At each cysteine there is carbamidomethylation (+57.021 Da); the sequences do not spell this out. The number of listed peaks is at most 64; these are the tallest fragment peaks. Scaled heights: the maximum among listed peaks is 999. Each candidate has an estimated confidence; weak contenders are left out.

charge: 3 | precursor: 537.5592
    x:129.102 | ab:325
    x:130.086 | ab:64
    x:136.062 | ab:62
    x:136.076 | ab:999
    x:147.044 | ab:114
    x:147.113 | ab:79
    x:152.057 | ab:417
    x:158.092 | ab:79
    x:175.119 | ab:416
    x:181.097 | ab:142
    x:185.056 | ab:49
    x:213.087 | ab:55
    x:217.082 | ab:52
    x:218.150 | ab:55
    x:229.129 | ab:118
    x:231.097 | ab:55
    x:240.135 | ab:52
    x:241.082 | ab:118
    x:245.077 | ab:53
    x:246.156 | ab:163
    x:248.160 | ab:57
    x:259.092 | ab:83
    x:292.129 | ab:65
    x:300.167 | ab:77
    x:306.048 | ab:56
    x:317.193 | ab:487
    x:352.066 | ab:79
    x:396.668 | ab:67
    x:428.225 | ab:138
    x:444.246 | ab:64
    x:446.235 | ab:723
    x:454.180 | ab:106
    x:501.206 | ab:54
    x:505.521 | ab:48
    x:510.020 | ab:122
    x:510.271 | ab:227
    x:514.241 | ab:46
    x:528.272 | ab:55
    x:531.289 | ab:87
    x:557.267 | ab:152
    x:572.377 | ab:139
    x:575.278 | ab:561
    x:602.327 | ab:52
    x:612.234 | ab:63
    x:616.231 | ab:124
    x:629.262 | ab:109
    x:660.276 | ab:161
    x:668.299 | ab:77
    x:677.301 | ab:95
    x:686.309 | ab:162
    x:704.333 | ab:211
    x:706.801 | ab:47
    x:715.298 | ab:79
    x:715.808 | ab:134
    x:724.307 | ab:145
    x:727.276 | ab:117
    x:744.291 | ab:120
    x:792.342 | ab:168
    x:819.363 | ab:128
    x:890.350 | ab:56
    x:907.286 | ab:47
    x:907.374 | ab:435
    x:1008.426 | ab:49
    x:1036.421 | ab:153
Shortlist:
* YQRNDDDEEEAAR (confidence 0.99)
Mods: none
Chemical formula: C63H95N21O29
Monoisotopic mass: 1609.6605 Da
Explained intensity: 54%
Bond coverage: 10 of 12
Source protein: Caldesmon (CALD1, Q05682)
Organism: Homo sapiens
Residues whose order the peaks leave open: R3-D5
Peak assignments:
| m/z | ion |
|---|---|
| 175.119 | y1 +R |
| 246.156 | y2 +A |
| 317.193 | y3 +A |
| 446.235 | y4 +E |
| 575.278 | y5 +E |
| 660.276 | y11^2+ |
| 724.307 | y12^2+ +Q |
| 292.129 | b2 +YQ |
| 677.301 | b5 +RND |
| 396.668 | b6^2+ +D |
| 454.180 | b7^2+ +D |
| 158.092 | y1-NH3 |
| 229.129 | y2-NH3 |
| 300.167 | y3-NH3 |
| 428.225 | y4-H2O |
| 557.267 | y5-H2O |
| 686.309 | y6-H2O |
| 715.298 | y12-H2O^2+ |
| 217.082 | internal DE-CO |
| 231.097 | internal EE-CO |
| 241.082 | internal EE-H2O |
| 245.077 | internal DE |
| 259.092 | internal EE |
| 501.206 | internal RNDD |
| 136.076 | Y immonium |

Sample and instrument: The origin of the sample is Homo sapiens. Experimental condition: clinical group: histologically normal; time: fetal; material: gut; extract: basic reversed-phase peptide fractionation; method: basic reversed-phase fractionation, LTQ Orbitrap Elite; fraction: 01. Fragmentation = HCD.